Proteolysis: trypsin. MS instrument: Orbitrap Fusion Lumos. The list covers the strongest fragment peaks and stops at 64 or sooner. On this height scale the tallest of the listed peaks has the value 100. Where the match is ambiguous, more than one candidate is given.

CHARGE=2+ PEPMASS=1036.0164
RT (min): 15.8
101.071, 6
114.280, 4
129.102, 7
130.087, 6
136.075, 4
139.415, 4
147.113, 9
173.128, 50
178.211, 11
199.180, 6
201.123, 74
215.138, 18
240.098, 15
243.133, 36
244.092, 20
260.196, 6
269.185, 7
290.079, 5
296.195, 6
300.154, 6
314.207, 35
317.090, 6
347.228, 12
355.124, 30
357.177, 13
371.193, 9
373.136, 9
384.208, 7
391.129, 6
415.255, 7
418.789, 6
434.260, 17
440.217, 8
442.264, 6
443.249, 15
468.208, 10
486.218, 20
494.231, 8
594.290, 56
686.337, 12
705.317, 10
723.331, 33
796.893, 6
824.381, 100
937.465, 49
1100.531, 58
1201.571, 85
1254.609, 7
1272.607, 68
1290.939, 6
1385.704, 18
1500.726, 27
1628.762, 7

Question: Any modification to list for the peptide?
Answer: Yes; carbamidomethylation on C14.

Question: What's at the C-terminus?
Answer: K = lysine.

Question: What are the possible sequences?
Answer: SLLEQDLATYITEC[Carbamidomethyl]SSLK (confident)

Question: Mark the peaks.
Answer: Imm-Q at 101.071, y1-H2O at 129.102, y1-NH3 at 130.087, Imm-Y at 136.075, y1 at 147.113, a2 at 173.128, b2 at 201.123, int IT at 215.138, int LE at 243.133, int QD at 244.092, y2 at 260.196, int EC[Carbamidomethyl] at 290.079, b3-H2O at 296.195, int DLA at 300.154, b3 at 314.207, y3 at 347.228, int EQD-H2O at 355.124, int QDL at 357.177, int LEQ at 371.193, int EQD at 373.136, int TEC[Carbamidomethyl] at 391.129, a4 at 415.255, y4 at 434.260, b4 at 443.249, int LEQD at 486.218, y5 at 594.290, b6 at 686.337, y6-H2O at 705.317, y6 at 723.331, y7 at 824.381, y8 at 937.465, y9 at 1100.531, y10 at 1201.571, y11-H2O at 1254.609, y11 at 1272.607, y12 at 1385.704, y13 at 1500.726

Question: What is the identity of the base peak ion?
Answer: At m/z 824.381: y7, corresponding to the last 7 residues (TECSSLK), charge 1+.